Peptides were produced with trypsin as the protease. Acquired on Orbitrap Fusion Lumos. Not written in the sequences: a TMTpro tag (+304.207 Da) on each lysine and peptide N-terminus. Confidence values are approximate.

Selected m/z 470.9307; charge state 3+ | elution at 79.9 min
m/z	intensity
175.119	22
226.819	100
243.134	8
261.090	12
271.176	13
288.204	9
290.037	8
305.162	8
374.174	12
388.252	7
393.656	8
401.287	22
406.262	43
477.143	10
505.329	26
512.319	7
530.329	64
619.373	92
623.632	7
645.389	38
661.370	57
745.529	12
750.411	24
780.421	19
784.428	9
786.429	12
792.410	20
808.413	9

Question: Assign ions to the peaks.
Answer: 175.119 -> y1 +R | 288.204 -> y2 +I | 401.287 -> y3 +L | 530.329 -> y4 +E | 661.370 -> y5 +M | 792.410 -> y6 +M | 406.262 -> b1 +T | 505.329 -> b2 +V | 619.373 -> b3 +N | 750.411 -> b4 +M | 271.176 -> y2-NH3 | 512.319 -> y4-H2O | 243.134 -> internal EL | 261.090 -> internal ME | 374.174 -> internal MEL

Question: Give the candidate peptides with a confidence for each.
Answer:
* TVNMMELIR | very strong

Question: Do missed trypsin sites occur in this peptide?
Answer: No, none.

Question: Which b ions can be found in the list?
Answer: b1, b2, b3 and b4.